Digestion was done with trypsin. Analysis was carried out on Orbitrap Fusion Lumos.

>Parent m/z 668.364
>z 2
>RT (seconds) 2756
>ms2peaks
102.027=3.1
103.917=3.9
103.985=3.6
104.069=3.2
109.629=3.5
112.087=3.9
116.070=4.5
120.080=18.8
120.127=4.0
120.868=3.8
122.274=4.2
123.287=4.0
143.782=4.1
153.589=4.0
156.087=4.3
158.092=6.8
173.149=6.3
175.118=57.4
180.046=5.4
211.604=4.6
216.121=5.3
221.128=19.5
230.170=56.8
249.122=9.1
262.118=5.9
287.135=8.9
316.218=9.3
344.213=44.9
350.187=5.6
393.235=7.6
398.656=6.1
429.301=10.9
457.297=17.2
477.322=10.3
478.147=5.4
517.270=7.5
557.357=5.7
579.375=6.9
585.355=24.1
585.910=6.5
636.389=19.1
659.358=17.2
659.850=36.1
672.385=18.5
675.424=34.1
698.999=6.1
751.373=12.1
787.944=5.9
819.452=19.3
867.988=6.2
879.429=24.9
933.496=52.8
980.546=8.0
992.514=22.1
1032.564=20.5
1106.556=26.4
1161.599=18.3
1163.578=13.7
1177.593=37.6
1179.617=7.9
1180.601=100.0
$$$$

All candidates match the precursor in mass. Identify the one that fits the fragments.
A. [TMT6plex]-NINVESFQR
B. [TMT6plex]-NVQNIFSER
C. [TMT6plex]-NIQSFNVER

Answer: C
b and y ion matches: 6 for A, 5 for B and 13 for C.

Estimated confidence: 0.99
Labelled peaks: 175.118 (y1), 517.270 (y4), 751.373 (y6), 879.429 (y7), 992.514 (y8), 344.213 (b1), 457.297 (b2), 585.355 (b3), 672.385 (b4), 819.452 (b5), 933.496 (b6), 1032.564 (b7), 1161.599 (b8), 158.092 (y1-NH3), 287.135 (y2-NH3), 316.218 (a1), 429.301 (a2), 557.357 (a3), 659.358 (precursor-H2O++), 659.850 (precursor-NH3++), 262.118 (internal-FN), 112.087 (imm R-NH3), 120.080 (imm F), 230.170 (cleaved tag)